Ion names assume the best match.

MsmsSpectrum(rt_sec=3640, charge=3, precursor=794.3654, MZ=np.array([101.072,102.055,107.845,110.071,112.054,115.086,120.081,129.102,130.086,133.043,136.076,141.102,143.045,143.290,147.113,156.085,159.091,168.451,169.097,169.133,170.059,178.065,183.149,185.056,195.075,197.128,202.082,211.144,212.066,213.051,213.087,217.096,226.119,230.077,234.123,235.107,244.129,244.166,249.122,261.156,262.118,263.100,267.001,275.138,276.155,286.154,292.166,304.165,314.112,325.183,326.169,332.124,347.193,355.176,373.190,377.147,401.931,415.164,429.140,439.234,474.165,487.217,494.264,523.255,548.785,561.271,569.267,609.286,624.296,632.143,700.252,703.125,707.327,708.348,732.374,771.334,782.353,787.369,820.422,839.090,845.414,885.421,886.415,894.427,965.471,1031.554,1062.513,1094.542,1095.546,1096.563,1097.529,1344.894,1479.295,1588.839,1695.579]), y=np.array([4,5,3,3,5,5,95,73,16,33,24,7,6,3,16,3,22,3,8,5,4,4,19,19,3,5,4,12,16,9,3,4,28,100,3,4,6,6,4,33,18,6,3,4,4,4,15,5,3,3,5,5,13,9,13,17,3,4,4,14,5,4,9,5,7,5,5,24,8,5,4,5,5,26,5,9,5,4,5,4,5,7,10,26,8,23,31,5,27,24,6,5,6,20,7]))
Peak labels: y1 +K 147.113, y2 +E 276.155, y3 +A 347.193, y4 +F 494.264, y5 +D 609.286, y6 +V 708.348, y7 +W 894.427, y8 +A 965.471, y9 +P 1062.513, b2 +YK 292.166, b3 +F 439.234, y1-H2O 129.102, y1-NH3 130.086, y9-NH3 2+ 523.255, b2-NH3 275.138, PAW internal 355.176, PAWVD internal 569.267, imm(Q) 101.072, imm(E) 102.055, imm(F) 120.081, imm(C(cam)) 133.043, imm(Y) 136.076, imm(W) 159.091
Peptide: YKFPQFTSC(cam)C(cam)PAWVDFAEK
Certainty: secure, 99%
Molecular formula: C111H153N25O30S2 | Calculated monoisotopic mass: 2380.0657 Da | Precursor error: +3.7 ppm | Share of listed intensity explained: 42% | Bond coverage: 11 of 18 | Stretches of unproven order: Y1-K2, P4-C10

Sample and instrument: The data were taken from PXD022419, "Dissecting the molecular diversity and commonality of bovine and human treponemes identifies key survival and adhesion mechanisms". Sample conditions: organism: Treponema pedis; material: cell pellet. The proteins underwent trypsin digestion. Instrument: Q Exactive.